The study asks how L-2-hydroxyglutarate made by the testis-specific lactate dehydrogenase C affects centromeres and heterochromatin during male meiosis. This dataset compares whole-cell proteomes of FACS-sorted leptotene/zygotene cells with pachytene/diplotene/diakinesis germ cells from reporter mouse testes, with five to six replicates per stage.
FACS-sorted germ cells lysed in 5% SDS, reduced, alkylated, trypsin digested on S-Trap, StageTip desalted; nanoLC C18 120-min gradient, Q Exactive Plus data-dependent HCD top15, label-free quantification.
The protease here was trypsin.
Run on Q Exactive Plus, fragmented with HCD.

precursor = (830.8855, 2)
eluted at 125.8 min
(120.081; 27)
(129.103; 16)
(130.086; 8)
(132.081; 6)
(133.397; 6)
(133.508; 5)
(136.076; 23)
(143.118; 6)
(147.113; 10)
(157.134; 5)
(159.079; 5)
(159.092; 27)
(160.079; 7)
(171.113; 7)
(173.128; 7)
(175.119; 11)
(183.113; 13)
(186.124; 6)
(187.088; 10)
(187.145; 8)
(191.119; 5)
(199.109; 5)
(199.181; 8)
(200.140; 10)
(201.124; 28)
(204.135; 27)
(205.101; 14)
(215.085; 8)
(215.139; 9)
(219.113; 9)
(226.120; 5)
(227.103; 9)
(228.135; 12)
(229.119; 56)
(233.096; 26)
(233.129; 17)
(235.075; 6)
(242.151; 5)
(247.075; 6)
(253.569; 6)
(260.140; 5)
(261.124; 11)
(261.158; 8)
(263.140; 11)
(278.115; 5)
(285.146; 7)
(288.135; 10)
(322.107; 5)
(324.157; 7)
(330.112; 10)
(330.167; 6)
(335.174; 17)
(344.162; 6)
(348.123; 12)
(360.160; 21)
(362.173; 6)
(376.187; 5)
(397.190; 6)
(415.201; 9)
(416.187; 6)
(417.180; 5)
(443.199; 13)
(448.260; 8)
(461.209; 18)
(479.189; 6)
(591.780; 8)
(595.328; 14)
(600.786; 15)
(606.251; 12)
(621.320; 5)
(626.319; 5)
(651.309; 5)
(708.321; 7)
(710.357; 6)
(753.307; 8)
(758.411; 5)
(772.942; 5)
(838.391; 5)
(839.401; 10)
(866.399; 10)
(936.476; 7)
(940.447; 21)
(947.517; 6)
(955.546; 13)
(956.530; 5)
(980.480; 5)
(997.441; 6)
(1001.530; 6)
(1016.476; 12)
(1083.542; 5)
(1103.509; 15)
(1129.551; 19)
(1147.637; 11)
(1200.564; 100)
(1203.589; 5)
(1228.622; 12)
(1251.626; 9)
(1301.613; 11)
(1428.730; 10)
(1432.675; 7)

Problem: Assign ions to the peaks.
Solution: 147.113 is y1 +K; 204.135 is y2 +G; 335.174 is y3 +M; 448.260 is y4 +L; 595.328 is y5 +F; 710.357 is y6 +D; 839.401 is y7 +E; 940.447 is y8 +T; 1103.509 is y9 +Y; 1200.564 is y10 +P; 600.786 is y10(2+); 1301.613 is y11 +T; 651.309 is y11(2+); 229.119 is b2 +LD; 360.160 is b3 +M; 461.209 is b4 +T; 129.103 is y1-H2O; 130.086 is y1-NH3; 186.124 is y2-H2O; 591.780 is y10-H2O(2+); 708.321 is y12-NH3(2+); 443.199 is b4-H2O; 201.124 is a2; 171.113 is internal TP-CO; 199.109 is internal TP; 205.101 is internal MT-CO; 215.085 is internal MT-H2O; 233.096 is internal MT; 233.129 is internal PY-CO; 247.075 is internal DM; 261.124 is internal PY; 261.158 is internal FL; 330.112 is internal DMT-H2O; 344.162 is internal TPY-H2O; 348.123 is internal DMT; 362.173 is internal TPY; 376.187 is internal DFL; 753.307 is internal PYTEDF; 120.081 is imm F; 136.076 is imm Y

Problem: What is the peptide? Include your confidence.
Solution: LDMTPYTEDFLMGK (confidence 99%)

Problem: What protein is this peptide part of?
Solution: Ubiquitin carboxyl-terminal hydrolase 34 (Usp34, Q6ZQ93), residues 2150 to 2163.

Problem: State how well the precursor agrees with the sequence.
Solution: Using the theoretical m/z of 830.8835, one obtains an error of +2.4 ppm.

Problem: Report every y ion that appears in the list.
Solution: y1, y2, y3, y4, y5, y6, y7, y8, y9, y10 and y11.